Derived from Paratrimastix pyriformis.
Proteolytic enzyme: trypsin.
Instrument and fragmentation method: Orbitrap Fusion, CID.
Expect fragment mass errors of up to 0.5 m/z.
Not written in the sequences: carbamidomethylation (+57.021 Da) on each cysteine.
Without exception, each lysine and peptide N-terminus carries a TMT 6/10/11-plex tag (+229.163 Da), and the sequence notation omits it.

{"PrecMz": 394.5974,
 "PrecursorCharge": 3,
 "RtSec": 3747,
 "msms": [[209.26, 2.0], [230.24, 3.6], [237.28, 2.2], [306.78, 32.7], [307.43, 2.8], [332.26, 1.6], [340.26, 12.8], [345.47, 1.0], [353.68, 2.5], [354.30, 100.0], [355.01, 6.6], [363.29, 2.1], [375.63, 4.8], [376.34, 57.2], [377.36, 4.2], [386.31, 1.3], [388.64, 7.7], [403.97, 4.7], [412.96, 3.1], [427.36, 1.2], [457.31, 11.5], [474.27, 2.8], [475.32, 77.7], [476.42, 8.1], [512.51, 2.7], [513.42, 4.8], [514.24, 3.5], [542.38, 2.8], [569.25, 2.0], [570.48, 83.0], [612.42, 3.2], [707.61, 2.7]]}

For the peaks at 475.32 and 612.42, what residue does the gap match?
A difference of 137.10 is observed; it matches histidine (H), residue mass 137.06.

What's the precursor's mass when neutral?
First m/z − 1.00728, then × 3: 1180.770 Da.

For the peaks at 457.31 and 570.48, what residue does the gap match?
The residue mass of leucine or isoleucine (L/I) is 113.08, which matches the gap of 113.17.

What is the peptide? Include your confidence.
VGALHVK 0.99

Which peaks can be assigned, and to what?
376.34 y1, 475.32 y2, 612.42 y3, 306.78 y3^2, 363.29 y4^2, 386.31 b2, 457.31 b3, 570.48 b4, 707.61 b5, 354.30 b5^2, 403.97 b6^2, 377.36 y1 M+1, 476.42 y2 M+1

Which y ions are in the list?
y1, y2, y3 and y4.